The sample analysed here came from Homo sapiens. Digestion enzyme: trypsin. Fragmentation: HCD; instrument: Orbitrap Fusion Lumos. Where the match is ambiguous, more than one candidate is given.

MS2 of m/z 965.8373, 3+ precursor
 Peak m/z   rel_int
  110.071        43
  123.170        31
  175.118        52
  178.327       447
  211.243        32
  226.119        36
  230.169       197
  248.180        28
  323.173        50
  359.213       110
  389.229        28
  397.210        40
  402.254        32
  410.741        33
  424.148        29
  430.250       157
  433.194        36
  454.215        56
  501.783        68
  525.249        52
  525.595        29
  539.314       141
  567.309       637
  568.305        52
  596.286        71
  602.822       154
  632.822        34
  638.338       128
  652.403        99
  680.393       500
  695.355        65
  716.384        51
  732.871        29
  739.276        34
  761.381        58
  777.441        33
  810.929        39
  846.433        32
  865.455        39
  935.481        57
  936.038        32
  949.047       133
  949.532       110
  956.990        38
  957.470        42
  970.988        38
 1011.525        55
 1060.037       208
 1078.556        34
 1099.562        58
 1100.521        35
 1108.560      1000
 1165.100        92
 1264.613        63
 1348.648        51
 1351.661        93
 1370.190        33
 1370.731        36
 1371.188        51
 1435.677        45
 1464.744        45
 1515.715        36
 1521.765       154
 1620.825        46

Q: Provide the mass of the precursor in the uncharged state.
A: Subtract 1.00728 from the m/z and multiply the result by 3: 2894.490 Da.

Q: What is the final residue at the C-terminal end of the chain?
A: R, that is, arginine.

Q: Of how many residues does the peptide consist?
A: Residues: 22.

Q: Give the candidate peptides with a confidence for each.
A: (+229.16)-EAHLPPGAMAAVGLSWEEC(+57.02)K(+229.16)QR (0.99)

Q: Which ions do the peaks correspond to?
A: 110.071 imm(H), 175.118 y(1), 226.119 int. PGA, 230.169 intact tag, 323.173 int. PPGA, 359.213 b(1), 389.229 b(5)²⁺, 402.254 a(2), 410.741 y(4)²⁺, 430.250 b(2), 454.215 int. PPGAM, 501.783 b(8)²⁺, 525.249 int. PPGAMA, 539.314 a(3), 567.309 b(3), 602.822 b(10)²⁺, 632.822 y(7)²⁺, 638.338 b(11)²⁺, 680.393 b(4), 716.384 b(13)²⁺, 732.871 y(9)²⁺, 761.381 y(10)²⁺, 777.441 b(5), 810.929 y(11)²⁺, 846.433 y(12)²⁺, 1060.037 y(17)²⁺, 1078.556 y(6), 1099.562 y(18)-H2O²⁺, 1108.560 y(18)²⁺, 1165.100 y(19)²⁺, 1264.613 y(7), 1351.661 y(8), 1464.744 y(9), 1521.765 y(10), 1620.825 y(11)

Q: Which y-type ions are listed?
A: y1, y4, y6, y7, y8, y9, y10, y11, y12, y17, y18 and y19.